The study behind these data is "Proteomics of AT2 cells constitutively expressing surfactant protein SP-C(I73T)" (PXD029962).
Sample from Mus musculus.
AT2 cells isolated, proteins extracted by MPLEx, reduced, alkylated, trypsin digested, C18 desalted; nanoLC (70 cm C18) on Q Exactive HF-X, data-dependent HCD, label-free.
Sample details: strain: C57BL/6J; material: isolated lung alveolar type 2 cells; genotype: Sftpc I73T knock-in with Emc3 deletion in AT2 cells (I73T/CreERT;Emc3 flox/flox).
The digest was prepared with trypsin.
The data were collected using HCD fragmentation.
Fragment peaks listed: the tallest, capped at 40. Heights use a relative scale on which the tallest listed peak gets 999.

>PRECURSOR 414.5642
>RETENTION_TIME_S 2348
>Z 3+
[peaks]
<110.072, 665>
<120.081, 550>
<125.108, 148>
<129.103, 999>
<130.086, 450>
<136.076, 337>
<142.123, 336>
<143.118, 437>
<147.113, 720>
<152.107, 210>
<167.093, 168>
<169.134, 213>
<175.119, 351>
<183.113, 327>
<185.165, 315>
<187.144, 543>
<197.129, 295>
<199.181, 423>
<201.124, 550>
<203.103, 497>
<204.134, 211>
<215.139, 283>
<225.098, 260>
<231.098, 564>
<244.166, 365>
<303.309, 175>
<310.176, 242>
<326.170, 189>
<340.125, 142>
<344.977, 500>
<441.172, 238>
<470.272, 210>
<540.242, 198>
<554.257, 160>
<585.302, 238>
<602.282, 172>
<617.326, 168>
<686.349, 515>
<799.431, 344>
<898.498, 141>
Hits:
- LTEVLTDSHVK (99%)
Monoisotopic mass: 1240.6663 Da
Share of listed intensity explained: 43%
Protein: Stalled ribosome sensor GCN1 (Gcn1, E9PVA8)
Protein's organism: Mus musculus
Precursor neutral mass: 1240.671 Da
Order not fixed by the main ion series: L1-T2, S8-V10
Peaks accounted for:
110.072 Imm-H
129.103 y1-H2O
130.086 y1-NH3
147.113 y1
187.144 a2
197.129 b2-H2O
215.139 b2
326.170 b3-H2O
340.125 int. DSH
441.172 int. TDSH
470.272 y4
585.302 y5
686.349 y6
799.431 y7
898.498 y8